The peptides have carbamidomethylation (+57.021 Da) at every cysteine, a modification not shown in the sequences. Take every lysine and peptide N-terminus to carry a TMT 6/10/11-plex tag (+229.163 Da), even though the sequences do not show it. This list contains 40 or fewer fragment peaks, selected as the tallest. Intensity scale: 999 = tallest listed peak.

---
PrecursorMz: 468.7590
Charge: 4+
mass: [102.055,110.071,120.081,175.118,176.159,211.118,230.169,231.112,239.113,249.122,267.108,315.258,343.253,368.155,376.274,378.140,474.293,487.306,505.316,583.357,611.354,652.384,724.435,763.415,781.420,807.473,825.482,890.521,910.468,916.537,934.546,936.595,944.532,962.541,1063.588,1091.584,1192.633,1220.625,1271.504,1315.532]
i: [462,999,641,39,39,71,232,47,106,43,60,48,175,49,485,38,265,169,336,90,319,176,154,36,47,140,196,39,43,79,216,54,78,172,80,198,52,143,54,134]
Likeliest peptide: LMHITHEEFEK (0.99)
Molecular formula: C79[13C]8H136N18[15N]2O23S
Error: +2.8 ppm
Bond coverage: 10 of 10
Protein's organism: Nematostella vectensis
Precursor neutral mass: 1871.007 Da
Peaks accounted for: immonium E at 102.055 | immonium H at 110.071 | immonium F at 120.081 | int. TH-28 at 211.118 | whole tag at 230.169 | int. TH at 239.113 | int. HE at 267.108 | a1 at 315.258 | b1 at 343.253 | int. THE at 368.155 | y1 at 376.274 | b2 at 474.293 | y2-18 at 487.306 | y2 at 505.316 | a3 at 583.357 | b3 at 611.354 | y3 at 652.384 | b4 at 724.435 | y4-18 at 763.415 | y4 at 781.420 | b5-18 at 807.473 | b5 at 825.482 | y5 at 910.468 | a6 at 934.546 | b6-18 at 944.532 | b6 at 962.541 | a7 at 1063.588 | b7 at 1091.584 | a8 at 1192.633 | b8 at 1220.625

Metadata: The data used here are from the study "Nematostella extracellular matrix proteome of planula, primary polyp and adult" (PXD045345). Sample origin: Nematostella vectensis. Mesoglea decellularized with N-lauryl-sarcosinate and water washes; proteins solubilized in 1 M DTT at 90 °C, TCA precipitated, SP3 trypsin digestion, TMT10plex labelling pooled as TMT9plex, offline high pH RP fractionation, LC-MS/MS on Q Exactive. Conditions of this sample: material: decellularized mesoglea (extracellular matrix). The peptides come from proteins digested with trypsin. Instrument of acquisition: Q Exactive.